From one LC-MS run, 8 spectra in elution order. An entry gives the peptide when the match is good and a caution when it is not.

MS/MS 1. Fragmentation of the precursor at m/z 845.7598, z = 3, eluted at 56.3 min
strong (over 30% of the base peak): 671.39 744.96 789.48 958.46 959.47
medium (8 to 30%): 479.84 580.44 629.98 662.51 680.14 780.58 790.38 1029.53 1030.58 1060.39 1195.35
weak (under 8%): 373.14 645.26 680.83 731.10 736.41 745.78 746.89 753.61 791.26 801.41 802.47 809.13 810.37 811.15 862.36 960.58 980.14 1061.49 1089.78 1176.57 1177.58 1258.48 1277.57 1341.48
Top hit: (fo)-VETGTM(ox)KPGDVVTFAPANVTTEVK
Conf.: low, 50%
Other contenders: VET(fo)GTM(ox)KPGDVVTFAPANVTTEVK [very low, 25%]; VETGT(fo)M(ox)KPGDVVTFAPANVTTEVK [very low, 10%]
Same sequence; the site is what is uncertain.
Taxon: Trypanosoma cruzi
Peaks accounted for under the best match:
958.46,y_9+
744.96,b_14-H2O++
789.48,b_15++
959.47,y_9+ iso1
671.39,b_13-H2O++
1029.53,y_10+
1195.35,b_23++
680.14,b_13++ or y_13-H2O++
479.84,y_9++
780.58,b_15-H2O++
790.38,y_7+
629.98,b_12++
1060.39,b_10+
580.44,b_11++
980.14,b_19++
1176.57,y_11+
645.26,b_6-H2O+
1061.49,b_10+ iso1
1177.58,y_11+ iso1
1277.57,y_12+
1258.48,b_12+
1089.78,y_21++

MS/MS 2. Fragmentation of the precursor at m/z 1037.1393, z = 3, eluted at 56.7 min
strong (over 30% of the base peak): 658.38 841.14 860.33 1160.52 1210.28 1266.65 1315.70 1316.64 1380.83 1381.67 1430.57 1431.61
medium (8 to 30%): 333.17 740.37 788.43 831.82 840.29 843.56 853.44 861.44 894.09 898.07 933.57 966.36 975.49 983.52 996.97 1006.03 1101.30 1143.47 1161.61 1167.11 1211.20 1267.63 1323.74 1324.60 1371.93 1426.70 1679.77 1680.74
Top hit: FW(ox)EVISDEHGVDPTGTYQGDSDLQLER
Conf.: low, 40%
Peaks accounted for:
1210.28,y_22++
1380.83,y_25++
1266.65,y_23++
860.33,y_7+
1315.70,b_11+
658.38,y_5+
1430.57,b_12+
1160.52,y_10+
840.29,y_15++
898.07,y_16++
1679.77,y_15+
861.44,y_7+ iso1
831.82,y_15-NH3++ or y_15-H2O++
1323.74,y_11+
1143.47,y_10-NH3+
975.49,y_8+
1680.74,y_15+ iso1
894.09,b_16++
843.56,b_15++
966.36,b_17-H2O++
1161.61,y_10+ iso1
1324.60,y_11+ iso1

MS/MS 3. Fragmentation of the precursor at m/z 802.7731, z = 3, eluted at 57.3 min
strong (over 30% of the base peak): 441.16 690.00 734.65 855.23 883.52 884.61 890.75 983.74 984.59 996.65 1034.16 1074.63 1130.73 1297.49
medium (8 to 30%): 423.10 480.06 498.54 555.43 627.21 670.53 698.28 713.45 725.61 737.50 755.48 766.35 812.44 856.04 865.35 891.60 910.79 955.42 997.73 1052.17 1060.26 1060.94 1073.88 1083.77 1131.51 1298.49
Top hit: C(pyrocam)PVTGEALQKDDLIAVRPTVLK
Conf.: moderate, 75%
Peaks accounted for:
890.75,y_16++
983.74,y_18++
883.52,y_8+
690.00,y_19+++
1130.73,b_21++
855.23,y_15++
884.61,y_8+ iso1
734.65,y_13++
441.16,b_4+
1034.16,y_19++
996.65,y_9+
1297.49,b_12+
555.43,y_10++
812.44,y_7+
698.28,b_7+
627.21,b_6+
997.73,y_9+ iso1
1298.49,b_12+ iso1
670.53,y_12++
713.45,y_6+
955.42,y_17++
423.10,b_4-H2O+
755.48,y_21+++
725.61,y_13-H2O++
1083.77,y_20++

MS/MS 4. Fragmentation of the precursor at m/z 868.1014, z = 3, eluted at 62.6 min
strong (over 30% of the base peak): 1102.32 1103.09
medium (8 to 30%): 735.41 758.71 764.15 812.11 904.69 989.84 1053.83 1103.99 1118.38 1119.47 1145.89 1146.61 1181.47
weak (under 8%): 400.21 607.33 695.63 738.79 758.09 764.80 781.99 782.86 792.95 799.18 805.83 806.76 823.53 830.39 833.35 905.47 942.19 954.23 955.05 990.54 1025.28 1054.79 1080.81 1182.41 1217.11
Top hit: GLAASPGAAVGQIVFDADS(fo)AKEWSAR
Conf.: very low, 20%
Other contenders: GLAASPGAAVGQIVFDADSAKEWS(fo)AR [very low, 10%]
Same sequence; the site is what is uncertain.
Peaks accounted for under the best match:
1102.32,y_21++
1145.89,y_22++
735.41,y_21+++
1053.83,y_20++
989.84,y_18++
812.11,y_14++ or b_18-H2O++
1181.47,y_23++
904.69,y_16++
954.23,y_17++
1025.28,y_19++
400.21,b_5+
830.39,y_7-NH3+
607.33,b_8-H2O+

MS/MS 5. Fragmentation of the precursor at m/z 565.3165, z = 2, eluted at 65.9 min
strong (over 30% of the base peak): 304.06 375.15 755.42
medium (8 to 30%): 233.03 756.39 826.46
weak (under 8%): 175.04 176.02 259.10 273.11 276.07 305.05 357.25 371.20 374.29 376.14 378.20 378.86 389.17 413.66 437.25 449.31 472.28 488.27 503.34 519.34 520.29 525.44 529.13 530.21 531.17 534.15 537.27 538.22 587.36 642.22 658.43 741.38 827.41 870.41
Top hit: (fo)-FGAAPAVVELK
Conf.: high, 90%
Modifications: formylation on the N-terminus
Molecular formula: C53H84N12O15
Order not fixed by the main ion series: F1-G2, P5-V7, L10-K11
Peaks accounted for:
755.42,y_7+
304.06,b_3+
375.15,b_4+
826.46,y_8+
756.39,y_7+ iso1
233.03,b_2+
488.27,y_4+
827.41,y_8+ iso1
642.22,b_7+
276.07,a_3+
741.38,b_8+
378.20,y_7++
389.17,y_3+
376.14,b_4+ iso1
413.66,y_8++
870.41,b_9+

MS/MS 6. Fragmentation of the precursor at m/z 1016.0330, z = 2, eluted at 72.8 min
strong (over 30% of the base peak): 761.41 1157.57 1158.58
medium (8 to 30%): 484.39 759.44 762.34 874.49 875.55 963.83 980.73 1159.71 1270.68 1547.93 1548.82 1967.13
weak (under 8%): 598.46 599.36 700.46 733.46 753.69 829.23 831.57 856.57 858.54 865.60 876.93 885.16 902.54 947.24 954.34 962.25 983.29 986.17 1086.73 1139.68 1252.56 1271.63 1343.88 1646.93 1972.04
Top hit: (+26)-NLMVNYIPTTVDEVQLR
Conf.: very low, 35%
Peaks accounted for:
1157.57,y_10+
1158.58,y_10+ iso1
761.41,b_6+
874.49,b_7+
1270.68,y_11+
762.34,b_6+ iso1
759.44,y_6+
484.39,b_4+
875.55,b_7+ iso1
1547.93,y_13+
1271.63,y_11+ iso1
1646.93,y_14+
858.54,y_7+
598.46,b_5+
733.46,a_6+
1139.68,y_10-H2O+
856.57,b_7-H2O+

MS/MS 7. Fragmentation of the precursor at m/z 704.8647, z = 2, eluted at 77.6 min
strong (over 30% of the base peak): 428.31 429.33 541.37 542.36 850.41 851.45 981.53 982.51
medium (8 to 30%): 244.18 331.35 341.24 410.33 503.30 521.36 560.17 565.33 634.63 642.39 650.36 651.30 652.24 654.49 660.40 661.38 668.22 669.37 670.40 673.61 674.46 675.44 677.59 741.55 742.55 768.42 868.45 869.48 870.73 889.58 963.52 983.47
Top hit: (fo)-IM(ox)MTFSIIPSPK
Conf.: high, 85%
Modifications: formylation on the N-terminus and oxidation on M2
Molecular formula: C64H105N13O18S2
Order not fixed by the main ion series: M2-T4, P11-K12
Peaks accounted for:
428.31,y_4+
981.53,b_8+
541.37,y_5+
982.51,b_8+ iso1
850.41,b_7-H2O+
542.36,y_5+ iso1
429.33,y_4+ iso1
851.45,b_7-H2O+ iso1
650.36,b_5-H2O+
410.33,y_4-H2O+
741.55,y_7+
668.22,b_5+
868.45,b_7+
244.18,y_2+
963.52,b_8-H2O+
654.49,y_6+
651.30,b_5-H2O+ iso1
521.36,b_4+
503.30,b_4-H2O+
331.35,y_3+
634.63,y_11++

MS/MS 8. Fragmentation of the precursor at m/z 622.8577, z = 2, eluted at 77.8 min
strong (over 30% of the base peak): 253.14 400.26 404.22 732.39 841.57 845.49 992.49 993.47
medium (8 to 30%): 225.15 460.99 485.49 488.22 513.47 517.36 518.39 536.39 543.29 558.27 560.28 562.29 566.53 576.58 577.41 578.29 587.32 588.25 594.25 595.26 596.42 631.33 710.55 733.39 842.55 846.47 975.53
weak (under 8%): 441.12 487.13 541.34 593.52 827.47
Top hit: (+26)-LLFITNLPC(cam)K
Conf.: moderate, 80%
Peaks accounted for:
992.49,y_8+
732.39,y_6+
404.22,y_3+
841.57,b_7+
845.49,y_7+
993.47,y_8+ iso1
400.26,b_3+
253.14,b_2+
225.15,a_2+
842.55,b_7+ iso1
513.47,b_4+
631.33,y_5+
733.39,y_6+ iso1
846.47,y_7+ iso1
517.36,y_4+
596.42,b_5-H2O+
975.53,y_8-NH3+
827.47,y_7-H2O+

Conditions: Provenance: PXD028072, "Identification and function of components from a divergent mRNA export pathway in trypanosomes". The sample is from Trypanosoma cruzi Dm28c. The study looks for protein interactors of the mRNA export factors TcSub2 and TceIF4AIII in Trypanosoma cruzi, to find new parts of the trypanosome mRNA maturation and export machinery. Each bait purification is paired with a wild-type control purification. Affinity-purified proteins were run into 4–12% NuPAGE gel, silver-stained, excised and digested in-gel with trypsin; peptides were analysed by nano LC-MS/MS on C18 with an Orbitrap (data-dependent CID). Proteolysis: trypsin. Instrument: LTQ Orbitrap XL ETD. Fragment m/z values are accurate only to about 0.5.